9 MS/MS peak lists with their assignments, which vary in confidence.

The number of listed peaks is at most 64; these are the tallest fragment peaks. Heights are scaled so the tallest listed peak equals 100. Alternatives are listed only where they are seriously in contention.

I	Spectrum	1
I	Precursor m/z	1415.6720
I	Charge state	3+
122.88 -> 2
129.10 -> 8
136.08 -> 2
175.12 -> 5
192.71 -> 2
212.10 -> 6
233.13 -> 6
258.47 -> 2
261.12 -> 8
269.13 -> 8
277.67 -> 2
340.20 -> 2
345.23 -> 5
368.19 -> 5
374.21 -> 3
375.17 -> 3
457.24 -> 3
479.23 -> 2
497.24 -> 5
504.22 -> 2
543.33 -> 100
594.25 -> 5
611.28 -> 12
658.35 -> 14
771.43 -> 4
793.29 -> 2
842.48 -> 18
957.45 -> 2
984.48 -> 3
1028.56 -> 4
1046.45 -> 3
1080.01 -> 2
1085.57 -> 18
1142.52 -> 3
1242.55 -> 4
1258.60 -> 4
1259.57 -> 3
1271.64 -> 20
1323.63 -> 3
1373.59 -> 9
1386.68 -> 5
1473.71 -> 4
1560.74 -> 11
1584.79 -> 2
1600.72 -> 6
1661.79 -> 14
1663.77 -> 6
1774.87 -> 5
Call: SDVKNDNTGDIVN(deam)GGLPNGVENPYITSSDWGWAIDPTGLR - speculative, 35%; else SDVKNDNTGDIVNGGLPN(deam)GVENPYITSSDWGWAIDPTGLR - speculative, 35%
Annotated peaks (top candidate): 136.08 (imm Y), 175.12 (y1), 212.10 (internal-PN), 233.13 (internal-PY-CO), 261.12 (internal-PY), 269.13 (internal-PNG), 345.23 (y3), 368.19 (internal-PNGV), 374.21 (internal-PYI), 375.17 (internal-NPY), 457.24 (internal-DVKN), 543.33 (y5), 611.28 (internal-PNGVEN), 658.35 (y6), 771.43 (y7), 842.48 (y8), 984.48 (b20(2+)), 1028.56 (y9), 1046.45 (b10), 1085.57 (y10), 1258.60 (b12), 1271.64 (y11), 1373.59 (b13), 1386.68 (y12), 1473.71 (y13), 1560.74 (y14), 1600.72 (b16), 1661.79 (y15), 1774.87 (y16)

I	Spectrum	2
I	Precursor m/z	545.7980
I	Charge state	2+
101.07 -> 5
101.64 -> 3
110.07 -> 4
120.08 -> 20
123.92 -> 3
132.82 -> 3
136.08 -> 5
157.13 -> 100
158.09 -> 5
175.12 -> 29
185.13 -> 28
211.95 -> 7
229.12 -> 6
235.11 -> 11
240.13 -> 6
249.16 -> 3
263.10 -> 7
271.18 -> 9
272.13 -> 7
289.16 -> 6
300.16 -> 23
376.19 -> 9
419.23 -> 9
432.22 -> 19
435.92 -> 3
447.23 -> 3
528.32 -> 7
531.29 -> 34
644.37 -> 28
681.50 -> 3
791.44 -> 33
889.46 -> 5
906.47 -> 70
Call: AIDFLVE(me)NR - good, 90%
Annotated peaks: 120.08 (imm F), 157.13 (a2), 158.09 (y1-NH3), 175.12 (y1), 185.13 (b2), 229.12 (internal-ID), 235.11 (internal-DF-CO), 263.10 (internal-DF), 272.13 (y2-NH3), 289.16 (y2), 300.16 (b3), 376.19 (internal-IDF), 432.22 (y3), 531.29 (y4), 644.37 (y5), 791.44 (y6), 906.47 (y7)

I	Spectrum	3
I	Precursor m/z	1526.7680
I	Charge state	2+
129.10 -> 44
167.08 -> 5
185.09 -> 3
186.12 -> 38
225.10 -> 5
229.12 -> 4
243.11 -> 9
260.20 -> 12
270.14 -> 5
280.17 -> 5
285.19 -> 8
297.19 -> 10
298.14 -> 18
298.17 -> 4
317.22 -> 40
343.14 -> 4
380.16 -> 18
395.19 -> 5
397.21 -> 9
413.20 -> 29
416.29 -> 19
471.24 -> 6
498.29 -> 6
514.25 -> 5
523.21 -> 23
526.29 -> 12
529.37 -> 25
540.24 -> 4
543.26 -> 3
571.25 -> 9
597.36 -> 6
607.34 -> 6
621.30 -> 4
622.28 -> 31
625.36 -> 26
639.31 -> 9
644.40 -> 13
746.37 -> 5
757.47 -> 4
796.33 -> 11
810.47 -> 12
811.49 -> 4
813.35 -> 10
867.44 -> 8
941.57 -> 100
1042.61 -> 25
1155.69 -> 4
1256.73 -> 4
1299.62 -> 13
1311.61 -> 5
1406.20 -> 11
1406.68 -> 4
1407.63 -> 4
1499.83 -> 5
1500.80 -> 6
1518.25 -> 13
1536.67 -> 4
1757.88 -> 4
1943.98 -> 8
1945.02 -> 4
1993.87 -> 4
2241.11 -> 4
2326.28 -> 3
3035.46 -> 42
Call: QNPGE[+14.0157]VC[+71.0371]PAKWEEGGETLTPSLDLVGKI - tentative, 40%
Annotated peaks: 167.08 (internal-PS-H2O), 185.09 (internal-PS), 186.12 (internal-GK), 225.10 (b2-H2O), 229.12 (internal-LD), 243.11 (b2), 260.20 (y2), 280.17 (internal-PSL-H2O), 285.19 (internal-VGK), 297.19 (internal-PAK), 298.14 (internal-PGE[+14.0157]), 298.17 (internal-PSL), 317.22 (y3), 343.14 (internal-C[+71.0371]PA), 380.16 (b4-NH3), 397.21 (internal-PGE[+14.0157]V), 413.20 (internal-PSLD), 416.29 (y4), 471.24 (internal-C[+71.0371]PAK), 523.21 (b5-NH3), 526.29 (internal-PSLDL), 529.37 (y5), 540.24 (b5), 571.25 (internal-PGE[+14.0157]VC[+71.0371]), 621.30 (b6-H2O), 622.28 (b6-NH3), 625.36 (internal-PSLDLV), 639.31 (b6), 644.40 (y6), 757.47 (y7), 796.33 (b7-NH3), 813.35 (b7), 941.57 (y9), 1042.61 (y10), 1155.69 (y11), 1256.73 (y12), 1406.68 (b12-H2O), 1407.63 (b12-NH3), 1499.83 (y15), 1518.25 (precursor-NH3(2+)), 1536.67 (b13-NH3), 1943.98 (y18), 1993.87 (b18-NH3)

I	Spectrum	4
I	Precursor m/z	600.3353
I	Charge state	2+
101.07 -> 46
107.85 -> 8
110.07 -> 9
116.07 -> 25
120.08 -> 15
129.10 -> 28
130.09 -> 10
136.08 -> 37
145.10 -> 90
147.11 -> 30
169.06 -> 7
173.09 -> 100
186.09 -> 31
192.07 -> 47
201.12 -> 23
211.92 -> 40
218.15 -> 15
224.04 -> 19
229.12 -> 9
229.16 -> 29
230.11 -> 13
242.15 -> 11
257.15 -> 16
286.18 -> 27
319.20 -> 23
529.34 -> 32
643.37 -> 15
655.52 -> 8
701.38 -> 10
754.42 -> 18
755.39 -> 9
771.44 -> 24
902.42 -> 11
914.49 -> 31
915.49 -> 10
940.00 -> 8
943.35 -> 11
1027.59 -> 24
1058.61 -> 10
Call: TAIKNPQ(deam)EAVK - speculative, 30%; else TAIKN(deam)PQEAVK - speculative, 15%
Annotated peaks (top candidate): 129.10 (y1-H2O), 130.09 (y1-NH3), 145.10 (a2), 147.11 (y1), 173.09 (b2), 229.16 (y2-NH3), 286.18 (b3), 754.42 (b7), 914.49 (y8), 1027.59 (y9)

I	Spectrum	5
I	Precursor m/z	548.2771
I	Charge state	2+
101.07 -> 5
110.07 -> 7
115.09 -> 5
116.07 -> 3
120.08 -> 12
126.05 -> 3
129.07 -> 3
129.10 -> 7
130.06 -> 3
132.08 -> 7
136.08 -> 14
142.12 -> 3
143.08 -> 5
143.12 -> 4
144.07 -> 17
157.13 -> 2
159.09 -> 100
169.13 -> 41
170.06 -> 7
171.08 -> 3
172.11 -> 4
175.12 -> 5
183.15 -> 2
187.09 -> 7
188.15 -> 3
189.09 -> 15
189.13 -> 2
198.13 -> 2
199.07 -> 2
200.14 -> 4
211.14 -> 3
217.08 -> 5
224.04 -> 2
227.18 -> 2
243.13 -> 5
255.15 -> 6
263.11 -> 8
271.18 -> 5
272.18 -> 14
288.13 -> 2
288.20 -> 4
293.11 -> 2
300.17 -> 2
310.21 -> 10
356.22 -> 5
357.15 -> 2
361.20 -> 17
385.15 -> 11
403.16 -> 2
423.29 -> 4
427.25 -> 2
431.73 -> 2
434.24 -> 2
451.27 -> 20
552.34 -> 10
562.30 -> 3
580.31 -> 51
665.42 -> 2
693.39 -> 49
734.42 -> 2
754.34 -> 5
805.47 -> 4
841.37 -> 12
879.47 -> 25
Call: DTWIEYVR(me) - good, 90%
Annotated peaks: 136.08 (imm Y), 159.09 (imm W), 172.11 (y1-NH3), 189.09 (a2), 189.13 (y1), 199.07 (b2-H2O), 217.08 (b2), 243.13 (internal-IE), 271.18 (y2-NH3), 288.13 (internal-TW), 288.20 (y2), 293.11 (internal-EY), 385.15 (b3-H2O), 403.16 (b3), 431.73 (y6-NH3(2+)), 434.24 (y3-NH3), 451.27 (y3), 562.30 (y4-H2O), 580.31 (y4), 693.39 (y5), 879.47 (y6)

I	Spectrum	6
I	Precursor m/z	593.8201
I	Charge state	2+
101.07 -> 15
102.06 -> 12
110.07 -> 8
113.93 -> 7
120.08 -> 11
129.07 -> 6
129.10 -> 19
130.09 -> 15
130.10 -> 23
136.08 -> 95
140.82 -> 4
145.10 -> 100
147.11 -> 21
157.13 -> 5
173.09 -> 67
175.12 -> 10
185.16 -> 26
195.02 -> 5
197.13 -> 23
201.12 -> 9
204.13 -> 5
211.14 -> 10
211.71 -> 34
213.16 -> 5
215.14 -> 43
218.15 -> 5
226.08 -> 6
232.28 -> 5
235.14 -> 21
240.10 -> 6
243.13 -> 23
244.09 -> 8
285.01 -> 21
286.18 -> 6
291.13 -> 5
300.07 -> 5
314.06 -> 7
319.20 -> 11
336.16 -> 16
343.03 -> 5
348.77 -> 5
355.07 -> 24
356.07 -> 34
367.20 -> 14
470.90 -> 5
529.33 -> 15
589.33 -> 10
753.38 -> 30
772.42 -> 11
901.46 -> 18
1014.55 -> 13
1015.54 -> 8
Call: TALEQN(deam)PLTAK - tentative, 55%; else TALEQ(deam)NPLTAK - tentative, 40%
Annotated peaks (top candidate): 101.07 (imm Q), 102.06 (imm E), 129.10 (y1-H2O), 130.09 (y1-NH3), 145.10 (a2), 147.11 (y1), 173.09 (b2), 201.12 (y2-NH3), 218.15 (y2), 286.18 (b3), 319.20 (y3), 529.33 (y5), 772.42 (y7), 901.46 (y8), 1014.55 (y9)

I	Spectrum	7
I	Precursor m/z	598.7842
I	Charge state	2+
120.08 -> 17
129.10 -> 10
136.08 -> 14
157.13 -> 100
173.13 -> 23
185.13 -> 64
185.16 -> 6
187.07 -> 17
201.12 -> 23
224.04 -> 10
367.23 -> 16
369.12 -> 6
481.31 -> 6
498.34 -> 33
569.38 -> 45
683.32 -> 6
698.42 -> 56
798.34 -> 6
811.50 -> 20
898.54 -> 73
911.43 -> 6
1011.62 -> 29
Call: DAVIDFMSE(me)R - speculative, 35%
Annotated peaks: 120.08 (imm F), 187.07 (b2), 683.32 (y5), 798.34 (y6), 911.43 (y7)

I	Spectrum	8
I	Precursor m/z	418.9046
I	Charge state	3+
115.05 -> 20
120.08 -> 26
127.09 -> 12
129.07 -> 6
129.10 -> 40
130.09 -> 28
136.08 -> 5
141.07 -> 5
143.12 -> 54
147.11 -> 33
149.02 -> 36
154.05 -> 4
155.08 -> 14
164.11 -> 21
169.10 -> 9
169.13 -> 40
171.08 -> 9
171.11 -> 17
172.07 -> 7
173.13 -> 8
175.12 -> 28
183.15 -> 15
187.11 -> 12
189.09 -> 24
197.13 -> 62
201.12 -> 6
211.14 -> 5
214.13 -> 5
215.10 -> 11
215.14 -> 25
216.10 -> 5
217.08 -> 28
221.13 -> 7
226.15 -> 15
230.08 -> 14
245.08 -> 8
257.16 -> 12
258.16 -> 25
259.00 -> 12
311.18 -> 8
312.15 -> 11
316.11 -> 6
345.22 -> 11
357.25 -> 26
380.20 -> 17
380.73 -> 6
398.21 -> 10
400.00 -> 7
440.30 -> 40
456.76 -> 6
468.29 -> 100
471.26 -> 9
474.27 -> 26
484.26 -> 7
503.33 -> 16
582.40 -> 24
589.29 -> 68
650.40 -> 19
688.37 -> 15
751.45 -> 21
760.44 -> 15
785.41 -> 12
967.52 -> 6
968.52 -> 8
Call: RTPIPVDEAVR at M+2 - good, 90%
Annotated peaks: 175.12 (y1), 257.16 (y2-NH3), 258.16 (b2), 312.15 (internal-PVD), 316.11 (internal-DEA), 345.22 (y3), 440.30 (a4), 468.29 (b4), 474.27 (y4), 589.29 (y5), 688.37 (y6), 785.41 (y7)

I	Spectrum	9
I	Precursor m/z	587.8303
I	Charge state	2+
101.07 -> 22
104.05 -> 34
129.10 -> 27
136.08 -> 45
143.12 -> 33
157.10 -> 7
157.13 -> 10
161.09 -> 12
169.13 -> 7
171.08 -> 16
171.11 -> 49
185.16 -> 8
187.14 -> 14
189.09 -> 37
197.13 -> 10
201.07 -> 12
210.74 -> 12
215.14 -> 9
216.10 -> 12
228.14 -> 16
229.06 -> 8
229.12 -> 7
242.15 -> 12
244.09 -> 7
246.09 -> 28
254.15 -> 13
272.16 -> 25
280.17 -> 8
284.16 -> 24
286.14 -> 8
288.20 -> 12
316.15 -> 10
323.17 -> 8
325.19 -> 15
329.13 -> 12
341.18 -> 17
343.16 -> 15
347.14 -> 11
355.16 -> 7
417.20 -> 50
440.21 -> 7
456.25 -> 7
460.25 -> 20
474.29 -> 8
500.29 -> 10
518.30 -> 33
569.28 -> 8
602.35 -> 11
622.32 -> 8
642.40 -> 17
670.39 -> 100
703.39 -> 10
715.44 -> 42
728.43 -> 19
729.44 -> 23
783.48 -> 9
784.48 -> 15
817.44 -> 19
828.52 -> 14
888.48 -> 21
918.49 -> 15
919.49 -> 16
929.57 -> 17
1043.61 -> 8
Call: MNTLIQE(me)AIK - good, 85%
Annotated peaks: 101.07 (imm Q), 104.05 (imm M), 129.10 (y1-H2O), 229.06 (b2-NH3), 246.09 (b2), 329.13 (b3-H2O), 347.14 (b3), 474.29 (y4), 602.35 (y5), 715.44 (y6), 828.52 (y7), 929.57 (y8), 1043.61 (y9)

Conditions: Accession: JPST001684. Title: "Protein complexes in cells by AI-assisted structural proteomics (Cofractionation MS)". Sample origin: Bacillus subtilis subsp. subtilis str. 168. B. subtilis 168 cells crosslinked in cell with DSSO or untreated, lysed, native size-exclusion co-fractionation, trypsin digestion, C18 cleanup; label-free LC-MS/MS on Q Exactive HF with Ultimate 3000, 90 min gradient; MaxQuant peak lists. The digest was prepared with trypsin.